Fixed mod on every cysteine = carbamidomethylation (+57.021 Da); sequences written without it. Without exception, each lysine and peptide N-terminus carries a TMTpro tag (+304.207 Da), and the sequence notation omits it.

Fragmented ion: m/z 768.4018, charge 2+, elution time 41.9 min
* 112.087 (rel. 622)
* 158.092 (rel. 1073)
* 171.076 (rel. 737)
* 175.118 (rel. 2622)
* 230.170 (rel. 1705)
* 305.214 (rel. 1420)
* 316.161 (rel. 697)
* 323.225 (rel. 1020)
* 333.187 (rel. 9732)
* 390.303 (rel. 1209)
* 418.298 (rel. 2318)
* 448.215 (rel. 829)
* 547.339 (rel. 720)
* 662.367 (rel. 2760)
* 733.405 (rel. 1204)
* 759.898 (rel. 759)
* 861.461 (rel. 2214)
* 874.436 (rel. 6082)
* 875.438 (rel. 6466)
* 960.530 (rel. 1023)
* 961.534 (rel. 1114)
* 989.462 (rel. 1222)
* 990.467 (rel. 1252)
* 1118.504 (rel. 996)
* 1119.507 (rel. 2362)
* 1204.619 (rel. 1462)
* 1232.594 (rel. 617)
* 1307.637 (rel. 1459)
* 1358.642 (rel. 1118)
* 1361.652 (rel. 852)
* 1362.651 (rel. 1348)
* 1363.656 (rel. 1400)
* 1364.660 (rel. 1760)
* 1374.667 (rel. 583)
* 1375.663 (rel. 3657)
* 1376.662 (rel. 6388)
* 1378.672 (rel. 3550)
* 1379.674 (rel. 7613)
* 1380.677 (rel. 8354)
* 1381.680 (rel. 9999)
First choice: IEDAQVQDTGR
Est. probability: 0.99
Calculated monoisotopic mass: 1534.7912 Da; Mass error: -1.4 ppm; Matched intensity: 45%; Backbone bonds with an ion: 9 of 10; From protein: Hemicentin-1 (HMCN1, Q96RW7); Position in protein: 2161-2171; Organism: Homo sapiens; Neutral mass: 1534.789 Da
Ions assigned: 112.087 -> imm. R-NH3 | 158.092 -> y1-NH3 | 175.118 -> y1 | 305.214 -> intact tag | 316.161 -> y3-NH3 | 333.187 -> y3 | 390.303 -> a1 | 418.298 -> b1 | 448.215 -> y4 | 547.339 -> b2 | 662.367 -> b3 | 733.405 -> b4 | 861.461 -> b5 | 874.436 -> y8 | 875.438 -> y8 isotope | 960.530 -> b6 | 961.534 -> b6 isotope | 989.462 -> y9 | 990.467 -> y9 isotope | 1118.504 -> y10

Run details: The sample is from Homo sapiens. The enzyme used for digestion was trypsin. For these measurements the instrument was Orbitrap Exploris 480 and fragmentation was done by HCD.